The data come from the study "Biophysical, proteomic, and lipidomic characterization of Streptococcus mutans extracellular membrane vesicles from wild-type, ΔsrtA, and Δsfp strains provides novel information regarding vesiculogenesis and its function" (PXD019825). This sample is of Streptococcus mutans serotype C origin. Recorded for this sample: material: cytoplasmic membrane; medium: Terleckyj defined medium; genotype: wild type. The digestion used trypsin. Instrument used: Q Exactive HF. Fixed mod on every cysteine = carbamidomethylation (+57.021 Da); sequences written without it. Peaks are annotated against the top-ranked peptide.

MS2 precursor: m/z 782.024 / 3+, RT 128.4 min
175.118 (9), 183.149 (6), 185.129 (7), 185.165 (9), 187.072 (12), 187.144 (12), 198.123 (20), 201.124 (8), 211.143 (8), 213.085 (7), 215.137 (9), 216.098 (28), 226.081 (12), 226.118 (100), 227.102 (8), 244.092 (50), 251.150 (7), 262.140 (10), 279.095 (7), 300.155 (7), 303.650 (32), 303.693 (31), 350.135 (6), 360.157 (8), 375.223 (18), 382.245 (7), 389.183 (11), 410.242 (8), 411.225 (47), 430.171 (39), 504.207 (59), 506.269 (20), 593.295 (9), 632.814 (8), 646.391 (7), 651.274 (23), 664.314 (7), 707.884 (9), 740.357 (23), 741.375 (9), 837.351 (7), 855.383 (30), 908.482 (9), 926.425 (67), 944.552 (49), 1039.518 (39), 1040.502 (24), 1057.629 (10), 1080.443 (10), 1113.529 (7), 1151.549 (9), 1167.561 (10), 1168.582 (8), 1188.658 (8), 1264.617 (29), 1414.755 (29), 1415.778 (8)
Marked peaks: 262.14 y_2 +DK; 375.22 y_3 +L; 506.27 y_4 +M; 593.30 y_5 +S; 740.36 y_6 +F; 855.38 y_7 +D; 926.43 y_8 +A; 1039.52 y_9 +I; 1167.56 y_10 +Q; 1264.62 y_11 +P; 632.81 y_11++; 244.09 b_2 +NE; 430.17 b_3 +W; 1080.44 b_8; 226.08 b_2-H2O; 216.10 a_2; 300.16 int IAD; 350.14 int DFS; 360.16 int DFP; 389.18 int PQY; 410.24 int PQIA; 504.21 int PQYD; 651.27 int PQYDF
Call: NEWPQYDFPQIADFSMLDK
Conf.: 0.99
PTMs: none | Backbone bonds with an ion: 12 of 18 | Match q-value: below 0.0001 | Taxon: Streptococcus mutans | Precursor neutral mass: 2343.050 Da | Stretches of unproven order: N1-E2, P4-F8, D18-K19